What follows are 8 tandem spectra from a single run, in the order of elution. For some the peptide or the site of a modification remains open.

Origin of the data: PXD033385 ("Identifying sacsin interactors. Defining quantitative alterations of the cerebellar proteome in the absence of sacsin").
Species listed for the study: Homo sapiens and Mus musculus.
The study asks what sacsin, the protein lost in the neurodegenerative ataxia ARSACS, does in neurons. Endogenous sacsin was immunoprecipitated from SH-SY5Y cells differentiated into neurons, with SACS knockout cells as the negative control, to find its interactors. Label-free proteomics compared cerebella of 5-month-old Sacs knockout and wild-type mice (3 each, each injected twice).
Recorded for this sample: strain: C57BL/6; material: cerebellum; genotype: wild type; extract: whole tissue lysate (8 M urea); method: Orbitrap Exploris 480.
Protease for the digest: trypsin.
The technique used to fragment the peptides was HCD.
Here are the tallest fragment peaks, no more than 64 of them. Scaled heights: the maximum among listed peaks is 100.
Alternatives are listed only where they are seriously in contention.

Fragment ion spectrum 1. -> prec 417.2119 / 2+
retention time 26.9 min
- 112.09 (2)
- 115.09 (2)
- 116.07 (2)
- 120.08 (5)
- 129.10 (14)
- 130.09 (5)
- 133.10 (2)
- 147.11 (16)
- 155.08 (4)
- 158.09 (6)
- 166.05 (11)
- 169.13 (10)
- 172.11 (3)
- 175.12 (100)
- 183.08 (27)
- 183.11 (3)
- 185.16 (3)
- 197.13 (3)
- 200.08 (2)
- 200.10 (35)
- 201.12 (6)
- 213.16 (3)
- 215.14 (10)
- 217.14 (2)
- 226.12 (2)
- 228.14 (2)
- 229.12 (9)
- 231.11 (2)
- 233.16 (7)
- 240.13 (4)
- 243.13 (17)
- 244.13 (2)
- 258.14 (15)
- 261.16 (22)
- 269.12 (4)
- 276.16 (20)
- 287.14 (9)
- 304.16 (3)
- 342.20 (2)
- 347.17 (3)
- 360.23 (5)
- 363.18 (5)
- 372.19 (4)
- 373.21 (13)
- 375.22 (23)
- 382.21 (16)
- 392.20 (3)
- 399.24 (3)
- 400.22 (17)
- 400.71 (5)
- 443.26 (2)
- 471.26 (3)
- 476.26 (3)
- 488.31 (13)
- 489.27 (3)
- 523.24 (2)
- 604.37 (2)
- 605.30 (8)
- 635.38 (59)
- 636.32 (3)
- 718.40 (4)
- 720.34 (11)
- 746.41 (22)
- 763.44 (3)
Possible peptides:
- LDELMGR, probability 98%
Molecular formula: C34H60N10O12S
Bond coverage: 5 of 6
Annotated peaks:
immonium R-NH3: 112.09
y1-NH3: 158.09
y1: 175.12
a2: 201.12
b2: 229.12
y3: 363.18
y4: 476.26
y5: 605.30
y6: 720.34

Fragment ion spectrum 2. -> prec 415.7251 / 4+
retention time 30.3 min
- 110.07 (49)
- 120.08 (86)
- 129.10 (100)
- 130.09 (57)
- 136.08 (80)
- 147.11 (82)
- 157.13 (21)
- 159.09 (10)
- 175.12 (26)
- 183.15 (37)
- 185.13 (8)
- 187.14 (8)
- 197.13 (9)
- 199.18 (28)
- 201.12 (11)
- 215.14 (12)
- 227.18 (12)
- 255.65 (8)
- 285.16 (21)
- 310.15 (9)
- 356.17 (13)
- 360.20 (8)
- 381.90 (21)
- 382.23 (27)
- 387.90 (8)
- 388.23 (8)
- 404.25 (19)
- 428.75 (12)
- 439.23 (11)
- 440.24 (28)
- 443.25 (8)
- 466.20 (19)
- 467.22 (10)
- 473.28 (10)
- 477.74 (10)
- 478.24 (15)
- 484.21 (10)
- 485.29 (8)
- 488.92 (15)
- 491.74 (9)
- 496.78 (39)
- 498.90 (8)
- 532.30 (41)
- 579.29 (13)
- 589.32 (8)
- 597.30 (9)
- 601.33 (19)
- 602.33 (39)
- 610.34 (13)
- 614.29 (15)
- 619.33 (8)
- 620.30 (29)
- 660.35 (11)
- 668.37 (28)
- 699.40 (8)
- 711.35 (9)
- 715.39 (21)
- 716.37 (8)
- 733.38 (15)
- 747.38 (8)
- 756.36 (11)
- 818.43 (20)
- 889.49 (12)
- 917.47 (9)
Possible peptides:
- TAHSSLALFRGDTGVK, probability 90%
Molecular formula: C72H118N22O23
Bond coverage: 7 of 15
Protein: SPRY domain-containing protein 4 (Spryd4, Q91WK1)
Species: Mus musculus
Annotated peaks:
immonium H: 110.07
immonium F: 120.08
y1-H2O: 129.10
y1-NH3: 130.09
y1: 147.11
b3: 310.15
y4: 404.25
y8^2: 440.24
b5-H2O: 466.20
b5: 484.21
y9^2: 496.78
y10^2: 532.30
b6-H2O: 579.29
b6: 597.30
b12-NH3^2: 620.30

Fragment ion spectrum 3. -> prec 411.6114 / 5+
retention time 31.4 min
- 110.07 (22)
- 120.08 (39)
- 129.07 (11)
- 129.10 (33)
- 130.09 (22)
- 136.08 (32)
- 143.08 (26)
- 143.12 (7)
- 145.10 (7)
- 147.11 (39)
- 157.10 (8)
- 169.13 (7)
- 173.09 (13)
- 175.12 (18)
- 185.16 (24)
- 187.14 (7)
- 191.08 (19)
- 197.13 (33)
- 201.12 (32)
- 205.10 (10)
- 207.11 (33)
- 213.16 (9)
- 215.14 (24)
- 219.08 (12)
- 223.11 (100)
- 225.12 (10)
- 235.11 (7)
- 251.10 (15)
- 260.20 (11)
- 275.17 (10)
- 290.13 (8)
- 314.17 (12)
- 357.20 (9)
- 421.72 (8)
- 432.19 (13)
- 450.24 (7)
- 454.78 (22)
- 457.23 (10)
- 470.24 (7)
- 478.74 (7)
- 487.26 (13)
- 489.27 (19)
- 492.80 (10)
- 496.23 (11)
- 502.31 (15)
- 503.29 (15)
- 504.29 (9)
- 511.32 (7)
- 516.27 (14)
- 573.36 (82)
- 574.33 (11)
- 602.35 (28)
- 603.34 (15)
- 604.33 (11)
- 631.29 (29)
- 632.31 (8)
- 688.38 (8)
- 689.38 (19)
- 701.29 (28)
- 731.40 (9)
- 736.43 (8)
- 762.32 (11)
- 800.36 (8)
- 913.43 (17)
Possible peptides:
- IVYGHLDDPANQEIERGK, probability 90%
Molecular formula: C89H140N26O30
Bond coverage: 7 of 17
Protein: Aconitate hydratase, mitochondrial (Aco2, Q99KI0)
Species: Mus musculus
Annotated peaks:
immonium H: 110.07
y1-H2O: 129.10
y1-NH3: 130.09
immonium Y: 136.08
y1: 147.11
a2: 185.16
b2: 213.16
y6-H2O^2: 357.20
y7-NH3^2: 421.72
b8^2: 457.23
y8-NH3^2: 478.74
y8^2: 487.26
y4: 489.27
y5: 602.35
y6: 731.40
b8: 913.43

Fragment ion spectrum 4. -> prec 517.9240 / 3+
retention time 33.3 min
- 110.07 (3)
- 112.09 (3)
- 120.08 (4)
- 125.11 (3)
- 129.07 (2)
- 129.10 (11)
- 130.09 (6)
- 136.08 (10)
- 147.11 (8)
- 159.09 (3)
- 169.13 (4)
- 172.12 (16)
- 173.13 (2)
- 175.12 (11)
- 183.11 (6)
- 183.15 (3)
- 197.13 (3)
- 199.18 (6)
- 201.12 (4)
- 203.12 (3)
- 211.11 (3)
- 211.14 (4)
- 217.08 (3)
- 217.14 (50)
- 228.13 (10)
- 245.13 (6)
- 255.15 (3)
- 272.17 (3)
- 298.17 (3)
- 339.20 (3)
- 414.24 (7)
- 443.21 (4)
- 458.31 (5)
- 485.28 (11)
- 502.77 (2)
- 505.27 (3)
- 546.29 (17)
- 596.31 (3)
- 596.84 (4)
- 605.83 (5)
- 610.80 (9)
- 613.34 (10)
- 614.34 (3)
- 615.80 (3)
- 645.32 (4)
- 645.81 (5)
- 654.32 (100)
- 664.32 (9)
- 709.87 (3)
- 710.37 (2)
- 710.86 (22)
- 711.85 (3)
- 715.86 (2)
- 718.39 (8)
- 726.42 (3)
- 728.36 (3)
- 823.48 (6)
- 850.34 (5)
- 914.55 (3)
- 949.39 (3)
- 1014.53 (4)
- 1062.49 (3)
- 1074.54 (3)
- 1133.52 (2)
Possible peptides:
- MISESGSRMDVLAR, probability 99%
Molecular formula: C62H110N20O22S2
Bond coverage: 7 of 13
Annotated peaks:
immonium R-NH3: 112.09
int IS-CO: 173.13
y1: 175.12
int IS-H2O: 183.11
int IS: 201.12
int SE: 217.08
a2: 217.14
b2: 245.13
y4: 458.31
y9^2: 502.77
y10^2: 546.29
y11^2: 610.80
y12-H2O^2: 645.32
y12-NH3^2: 645.81
y12^2: 654.32
y13^2: 710.86
y10-NH3: 1074.54

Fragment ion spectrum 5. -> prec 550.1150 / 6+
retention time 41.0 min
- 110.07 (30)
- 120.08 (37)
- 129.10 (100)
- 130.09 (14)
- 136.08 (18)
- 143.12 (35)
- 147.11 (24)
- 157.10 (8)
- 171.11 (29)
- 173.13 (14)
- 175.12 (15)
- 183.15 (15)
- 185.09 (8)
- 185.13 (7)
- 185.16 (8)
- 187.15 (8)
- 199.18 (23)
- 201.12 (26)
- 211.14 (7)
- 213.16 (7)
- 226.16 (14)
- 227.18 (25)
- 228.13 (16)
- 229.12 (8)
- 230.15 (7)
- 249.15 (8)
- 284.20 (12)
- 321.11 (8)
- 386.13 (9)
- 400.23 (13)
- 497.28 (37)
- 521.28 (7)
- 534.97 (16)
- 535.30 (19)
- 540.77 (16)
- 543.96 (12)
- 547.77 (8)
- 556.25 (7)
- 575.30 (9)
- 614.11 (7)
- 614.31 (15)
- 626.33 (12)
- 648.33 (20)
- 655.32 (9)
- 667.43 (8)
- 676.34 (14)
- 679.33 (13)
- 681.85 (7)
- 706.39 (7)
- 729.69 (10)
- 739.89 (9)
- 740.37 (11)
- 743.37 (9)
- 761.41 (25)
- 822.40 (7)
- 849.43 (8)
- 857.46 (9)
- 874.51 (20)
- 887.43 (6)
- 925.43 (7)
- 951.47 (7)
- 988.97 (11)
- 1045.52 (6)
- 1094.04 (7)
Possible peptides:
- TKPSSHFVPKPIEVC(cam)MYREPSLHEIGEK, probability 60%
- none of these, probability 40%
Annotated peaks:
immonium H: 110.07
immonium F: 120.08
y1-H2O: 129.10
y1-NH3: 130.09
immonium Y: 136.08
y1: 147.11
b2: 230.15
y5: 575.30
y18^3: 729.69
y16^2: 988.97
y17^2: 1045.52
y18^2: 1094.04

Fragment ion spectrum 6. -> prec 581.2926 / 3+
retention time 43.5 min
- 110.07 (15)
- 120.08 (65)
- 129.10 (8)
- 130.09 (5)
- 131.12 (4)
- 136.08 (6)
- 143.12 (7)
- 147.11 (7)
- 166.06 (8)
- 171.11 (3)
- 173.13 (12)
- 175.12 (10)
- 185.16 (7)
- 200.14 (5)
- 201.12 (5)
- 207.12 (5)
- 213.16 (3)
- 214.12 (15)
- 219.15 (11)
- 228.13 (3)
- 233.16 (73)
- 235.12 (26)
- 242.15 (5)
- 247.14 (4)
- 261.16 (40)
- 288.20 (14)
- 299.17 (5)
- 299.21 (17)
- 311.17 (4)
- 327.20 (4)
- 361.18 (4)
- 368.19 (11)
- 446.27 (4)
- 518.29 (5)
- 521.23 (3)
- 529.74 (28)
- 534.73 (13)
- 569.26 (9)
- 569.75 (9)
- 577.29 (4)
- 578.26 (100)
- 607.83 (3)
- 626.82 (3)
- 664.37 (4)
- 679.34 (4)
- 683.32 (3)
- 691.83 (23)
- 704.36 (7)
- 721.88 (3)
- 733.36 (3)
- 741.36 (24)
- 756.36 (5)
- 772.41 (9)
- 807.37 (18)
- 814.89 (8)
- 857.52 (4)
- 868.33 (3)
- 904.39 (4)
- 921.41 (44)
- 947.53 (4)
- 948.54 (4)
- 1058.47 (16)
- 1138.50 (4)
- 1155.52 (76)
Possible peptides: unassigned

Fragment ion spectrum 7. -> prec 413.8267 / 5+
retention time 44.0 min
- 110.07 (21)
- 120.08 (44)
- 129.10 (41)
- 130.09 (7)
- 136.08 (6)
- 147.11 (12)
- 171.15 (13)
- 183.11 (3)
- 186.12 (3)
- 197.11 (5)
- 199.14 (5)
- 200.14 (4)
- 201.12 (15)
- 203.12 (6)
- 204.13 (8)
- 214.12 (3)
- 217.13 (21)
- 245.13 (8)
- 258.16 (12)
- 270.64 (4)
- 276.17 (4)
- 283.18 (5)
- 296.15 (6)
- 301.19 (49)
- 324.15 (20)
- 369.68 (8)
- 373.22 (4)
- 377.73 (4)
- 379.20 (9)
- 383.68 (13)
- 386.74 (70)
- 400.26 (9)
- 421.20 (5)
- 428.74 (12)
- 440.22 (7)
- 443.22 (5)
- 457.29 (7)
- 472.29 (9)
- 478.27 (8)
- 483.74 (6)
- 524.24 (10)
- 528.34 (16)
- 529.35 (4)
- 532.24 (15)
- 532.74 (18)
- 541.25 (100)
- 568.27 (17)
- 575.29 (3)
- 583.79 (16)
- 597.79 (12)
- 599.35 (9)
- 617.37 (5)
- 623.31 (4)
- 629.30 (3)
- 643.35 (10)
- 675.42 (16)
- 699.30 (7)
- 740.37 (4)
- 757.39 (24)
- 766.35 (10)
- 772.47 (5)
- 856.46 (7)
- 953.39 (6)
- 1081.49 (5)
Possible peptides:
- KAQDEGHLSDIVPFKVPGK, probability 99%
Molecular formula: C93H149N25O28
Bond coverage: 13 of 18
Protein: Trifunctional enzyme subunit beta, mitochondrial (Hadhb, Q99JY0)
Species: Mus musculus
Annotated peaks:
immonium H: 110.07
immonium F: 120.08
y1-H2O: 129.10
y1-NH3: 130.09
y1: 147.11
b2-NH3: 183.11
y2-H2O: 186.12
b2: 200.14
int LS: 201.12
y2: 204.13
int PF-CO: 217.13
int PF: 245.13
y7^3: 258.16
int FK: 276.17
y3-H2O: 283.18
y3: 301.19
int PFK: 373.22
b7^2: 383.68
y7^2: 386.74
y4: 400.26
b8^2: 440.22
b4: 443.22
int VPFK: 472.29
b9^2: 483.74
b10-H2O^2: 532.24
b10-NH3^2: 532.74
b10^2: 541.25
b11^2: 597.79
y6: 675.42
b7: 766.35
y7: 772.47
b10: 1081.49
Another precursor seems to contribute: HWPFMVVNDAGRPK [z=4] - b2 324.15, b3 421.20, y4 457.29, b4 568.27, y6 643.35, b5 699.30, y7 757.39, y8 856.46

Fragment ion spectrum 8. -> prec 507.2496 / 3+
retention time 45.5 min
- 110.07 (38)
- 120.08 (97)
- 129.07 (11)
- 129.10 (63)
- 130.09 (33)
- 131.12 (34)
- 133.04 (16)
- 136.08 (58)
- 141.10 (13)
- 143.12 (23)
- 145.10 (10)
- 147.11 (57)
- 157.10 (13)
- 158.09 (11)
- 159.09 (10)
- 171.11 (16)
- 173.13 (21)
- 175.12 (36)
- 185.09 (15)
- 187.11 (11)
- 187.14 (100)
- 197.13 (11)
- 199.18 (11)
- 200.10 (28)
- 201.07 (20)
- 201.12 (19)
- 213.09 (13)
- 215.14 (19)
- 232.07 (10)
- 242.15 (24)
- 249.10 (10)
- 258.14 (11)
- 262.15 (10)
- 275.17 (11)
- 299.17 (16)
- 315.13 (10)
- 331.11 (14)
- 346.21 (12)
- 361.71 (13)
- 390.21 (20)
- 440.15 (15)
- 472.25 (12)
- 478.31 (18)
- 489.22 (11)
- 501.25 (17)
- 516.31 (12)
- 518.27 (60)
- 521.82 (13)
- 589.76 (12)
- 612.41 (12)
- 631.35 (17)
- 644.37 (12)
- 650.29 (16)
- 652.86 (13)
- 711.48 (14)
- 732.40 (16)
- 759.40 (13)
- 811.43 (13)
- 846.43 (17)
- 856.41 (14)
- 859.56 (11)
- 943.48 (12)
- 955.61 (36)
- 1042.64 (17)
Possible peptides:
- QADYVPSDQDLLR, probability 99%
Molecular formula: C65H102N18O24
Bond coverage: 8 of 12
Annotated peaks:
immonium Y: 136.08
y1-NH3: 158.09
y1: 175.12
b2: 200.10
b3: 315.13
y8^2: 472.25
precursor-H2O^3: 501.25
y4: 516.31
y5: 644.37
y6: 759.40
y7: 846.43
y8: 943.48